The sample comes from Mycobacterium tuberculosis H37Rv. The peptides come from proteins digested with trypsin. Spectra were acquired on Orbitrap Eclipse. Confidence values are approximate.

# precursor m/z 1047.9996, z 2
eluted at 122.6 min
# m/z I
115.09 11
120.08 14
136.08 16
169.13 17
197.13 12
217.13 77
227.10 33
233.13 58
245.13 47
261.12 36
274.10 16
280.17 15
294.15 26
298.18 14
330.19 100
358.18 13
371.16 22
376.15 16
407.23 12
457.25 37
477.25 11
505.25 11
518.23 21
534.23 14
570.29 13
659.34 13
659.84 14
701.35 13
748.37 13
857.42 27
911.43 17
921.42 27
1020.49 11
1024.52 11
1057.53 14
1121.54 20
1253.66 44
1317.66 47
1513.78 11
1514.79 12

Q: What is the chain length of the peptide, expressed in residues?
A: 18 residues long.

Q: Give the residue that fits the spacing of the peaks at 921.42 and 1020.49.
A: Observed difference: 99.07. Matching residue: valine (V). Residue mass: 99.07.

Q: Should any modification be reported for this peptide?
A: Affirmative: oxidation on M17.

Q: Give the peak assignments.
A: y2 +M(ox)K = 294.15, y3 +I = 407.23, y4 +Y = 570.29, y7 +GYM = 921.42, y8 +V = 1020.49, y9 +T = 1121.54, y11 +PV = 1317.66, y11++ = 659.34, b3 +SGE = 274.10, b4 +P = 371.16, b5 +F = 518.23, y7-CH4SO = 857.42, y11-CH4SO = 1253.66, y13-CH4SO = 1513.78, int PVT-H2O = 280.17, int PVT = 298.18, int PYP = 358.18, int PFPY = 505.25, imm F = 120.08, imm Y = 136.08, y11++ isotope = 659.84, y13-CH4SO isotope = 1514.79

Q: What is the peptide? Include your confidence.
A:
- SGEPFPYPVTVGYMYIM(ox)K [very high]

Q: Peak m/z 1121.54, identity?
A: At m/z 1121.54 the ion is y9, which denotes the last 9 residues (TVGYMYIMK), charge 1+.

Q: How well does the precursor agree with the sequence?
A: The mass error is +0.2 ppm, as the calculated m/z is 1047.9994.

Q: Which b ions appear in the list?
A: b3, b4 and b5.